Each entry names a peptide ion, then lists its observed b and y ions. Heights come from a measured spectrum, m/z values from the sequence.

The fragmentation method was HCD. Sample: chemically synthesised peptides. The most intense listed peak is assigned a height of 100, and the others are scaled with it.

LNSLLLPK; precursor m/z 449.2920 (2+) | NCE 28
- x 670.450 | relInt 100 | ann y6+
- x 244.166 | relInt 85 | ann y2+
- x 784.493 | relInt 64 | ann y7+
- x 228.134 | relInt 43 | ann b2+
- x 470.334 | relInt 29 | ann y4+
- x 357.250 | relInt 19 | ann y3+
- x 583.418 | relInt 19 | ann y5+
- x 428.250 | relInt 13 | ann b4+
- x 147.113 | relInt 12 | ann y1+
- x 315.166 | relInt 11 | ann b3+
- x 541.334 | relInt 7 | ann b5+

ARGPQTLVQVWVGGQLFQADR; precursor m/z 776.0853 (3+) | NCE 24
- x 991.496 | relInt 100 | ann y9+
- x 1050.605 | relInt 43 | ann b10+
- x 1090.564 | relInt 40 | ann y10+
- x 618.846 | relInt 40 | ann b11++
- x 525.806 | relInt 33 | ann b10++
- x 668.380 | relInt 31 | ann b12++
- x 636.310 | relInt 28 | ann y5+
- x 934.474 | relInt 27 | ann y8+
- x 1276.643 | relInt 21 | ann y11+
- x 1050.055 | relInt 20 | ann y19++
- x 476.272 | relInt 20 | ann b9++
- x 749.394 | relInt 19 | ann y6+
- x 696.891 | relInt 17 | ann b13++
- x 951.537 | relInt 16 | ann b9+
- x 638.825 | relInt 16 | ann y11++
- x 1236.685 | relInt 16 | ann b11+
- x 175.119 | relInt 13 | ann y1+
- x 823.478 | relInt 12 | ann b8+
- x 489.242 | relInt 12 | ann y4+
- x 361.183 | relInt 11 | ann y3+
- x 845.973 | relInt 10 | ann b16++
- x 545.786 | relInt 9 | ann y10++
- x 412.243 | relInt 8 | ann b8++
- x 877.453 | relInt 8 | ann y7+
- x 724.410 | relInt 8 | ann b7+
- x 789.431 | relInt 8 | ann b15++
- x 611.326 | relInt 7 | ann b6+
- x 362.709 | relInt 6 | ann b7++
- x 290.146 | relInt 6 | ann y2+
- x 1375.712 | relInt 6 | ann y12+

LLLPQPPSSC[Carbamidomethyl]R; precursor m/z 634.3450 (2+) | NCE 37
- x 703.319 | relInt 100 | ann y6+
- x 928.431 | relInt 63 | ann y8+
- x 227.175 | relInt 39 | ann b2+
- x 352.163 | relInt 33 | ann y6++
- x 606.266 | relInt 20 | ann y5+
- x 303.637 | relInt 7 | ann y5++
- x 831.378 | relInt 6 | ann y7+
- x 1041.515 | relInt 5 | ann y9+
- x 509.214 | relInt 4 | ann y4+
- x 175.119 | relInt 3 | ann y1+
- x 464.719 | relInt 3 | ann y8++
- x 422.182 | relInt 2 | ann y3+
- x 340.259 | relInt 2 | ann b3+
- x 335.150 | relInt 1 | ann y2+

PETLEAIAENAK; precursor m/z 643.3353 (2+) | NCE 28
- x 227.103 | relInt 100 | ann b2+
- x 1059.568 | relInt 72 | ann y10+
- x 328.150 | relInt 64 | ann b3+
- x 845.436 | relInt 56 | ann y8+
- x 716.394 | relInt 55 | ann y7+
- x 532.273 | relInt 49 | ann y5+
- x 645.357 | relInt 36 | ann y6+
- x 570.277 | relInt 29 | ann b5+
- x 958.520 | relInt 28 | ann y9+
- x 641.314 | relInt 26 | ann b6+
- x 441.234 | relInt 20 | ann b4+
- x 1188.611 | relInt 18 | ann y11+
- x 332.193 | relInt 17 | ann y3+
- x 461.235 | relInt 16 | ann y4+
- x 423.222 | relInt 14 | ann y8++
- x 754.398 | relInt 10 | ann b7+
- x 147.113 | relInt 10 | ann y1+
- x 218.150 | relInt 7 | ann y2+
- x 825.435 | relInt 5 | ann b8+
- x 954.478 | relInt 3 | ann b9+
- x 1139.558 | relInt 2 | ann b11+
- x 530.288 | relInt 1 | ann y10++
- x 1068.521 | relInt 1 | ann b10+
- x 594.809 | relInt 1 | ann y11++
- x 479.764 | relInt 1 | ann y9++

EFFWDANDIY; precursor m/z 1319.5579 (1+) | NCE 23
- x 1138.484 | relInt 100 | ann b9+
- x 1025.400 | relInt 79 | ann b8+
- x 796.330 | relInt 33 | ann b6+
- x 896.378 | relInt 21 | ann y7+
- x 725.293 | relInt 21 | ann b5+
- x 910.373 | relInt 16 | ann b7+
- x 1043.447 | relInt 14 | ann y8+
- x 424.187 | relInt 14 | ann b3+
- x 610.266 | relInt 12 | ann b4+
- x 710.299 | relInt 8 | ann y6+
- x 277.118 | relInt 3 | ann b2+

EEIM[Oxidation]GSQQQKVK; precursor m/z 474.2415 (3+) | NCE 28
- x 451.756 | relInt 100 | ann y8++
- x 525.274 | relInt 89 | ann y9++
- x 581.816 | relInt 45 | ann y10++
- x 147.113 | relInt 7 | ann y1+
- x 423.246 | relInt 6 | ann y7++
- x 259.092 | relInt 6 | ann b2+
- x 902.505 | relInt 5 | ann y8+
- x 630.393 | relInt 4 | ann y5+
- x 646.337 | relInt 4 | ann y11++
- x 246.181 | relInt 4 | ann y2+
- x 502.335 | relInt 3 | ann y4+
- x 758.452 | relInt 3 | ann y6+
- x 374.276 | relInt 2 | ann y3+

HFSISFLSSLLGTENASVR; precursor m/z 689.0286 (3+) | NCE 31
- x 833.411 | relInt 100 | ann y8+
- x 946.495 | relInt 34 | ann y9+
- x 719.351 | relInt 32 | ann b6+
- x 416.721 | relInt 23 | ann b7++
- x 776.390 | relInt 17 | ann y7+
- x 546.299 | relInt 16 | ann y5+
- x 675.342 | relInt 12 | ann y6+
- x 1006.499 | relInt 11 | ann b9+
- x 832.435 | relInt 10 | ann b7+
- x 175.119 | relInt 9 | ann y1+
- x 1119.583 | relInt 6 | ann b10+
- x 432.257 | relInt 6 | ann y4+
- x 919.467 | relInt 5 | ann b8+
- x 285.135 | relInt 5 | ann b2+
- x 361.219 | relInt 5 | ann y3+
- x 460.237 | relInt 4 | ann b8++
- x 572.283 | relInt 4 | ann b5+
- x 1059.579 | relInt 4 | ann y10+
- x 485.251 | relInt 4 | ann b4+
- x 817.415 | relInt 3 | ann b15++
- x 473.751 | relInt 2 | ann y9++
- x 1233.643 | relInt 2 | ann y12+
- x 274.187 | relInt 2 | ann y2+
- x 1146.611 | relInt 1 | ann y11+
- x 372.167 | relInt 1 | ann b3+
- x 530.293 | relInt 1 | ann y10++

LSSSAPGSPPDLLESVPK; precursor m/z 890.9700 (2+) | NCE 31
- x 1335.715 | relInt 100 | ann y13+
- x 1094.609 | relInt 66 | ann y10+
- x 668.361 | relInt 49 | ann y13++
- x 244.166 | relInt 48 | ann y2+
- x 547.808 | relInt 36 | ann y10++
- x 446.225 | relInt 18 | ann b5+
- x 201.123 | relInt 16 | ann b2+
- x 1181.641 | relInt 12 | ann y11+
- x 1238.663 | relInt 12 | ann y12+
- x 785.477 | relInt 11 | ann y7+
- x 997.556 | relInt 10 | ann y9+
- x 430.266 | relInt 7 | ann y4+
- x 672.393 | relInt 6 | ann y6+
- x 687.331 | relInt 6 | ann b8+
- x 703.880 | relInt 6 | ann y14++
- x 834.428 | relInt 6 | ann y17++
- x 147.113 | relInt 5 | ann y1+
- x 559.309 | relInt 5 | ann y5+
- x 591.324 | relInt 4 | ann y11++
- x 1406.753 | relInt 4 | ann y14+
- x 375.187 | relInt 3 | ann b4+
- x 288.155 | relInt 2 | ann b3+
- x 900.504 | relInt 2 | ann y8+
- x 343.234 | relInt 1 | ann y3+

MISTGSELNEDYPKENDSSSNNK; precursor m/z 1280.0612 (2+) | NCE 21
- x 1177.504 | relInt 100 | ann b11+
- x 1382.618 | relInt 90 | ann y12+
- x 1219.555 | relInt 88 | ann y11+
- x 636.295 | relInt 71 | ann y6+
- x 1157.999 | relInt 61 | ann y21++
- x 1340.568 | relInt 37 | ann b12+
- x 1114.483 | relInt 24 | ann y20++
- x 1149.987 | relInt 23 | ann b21++
- x 994.407 | relInt 21 | ann y9+
- x 706.308 | relInt 19 | ann b7+
- x 1207.008 | relInt 17 | ann b22++
- x 1497.645 | relInt 14 | ann y13+
- x 1740.731 | relInt 14 | ann y15+
- x 1062.477 | relInt 12 | ann b10+
- x 865.365 | relInt 12 | ann y8+
- x 375.199 | relInt 12 | ann y3+
- x 991.932 | relInt 11 | ann y17++
- x 751.322 | relInt 10 | ann y7+
- x 462.231 | relInt 10 | ann y4+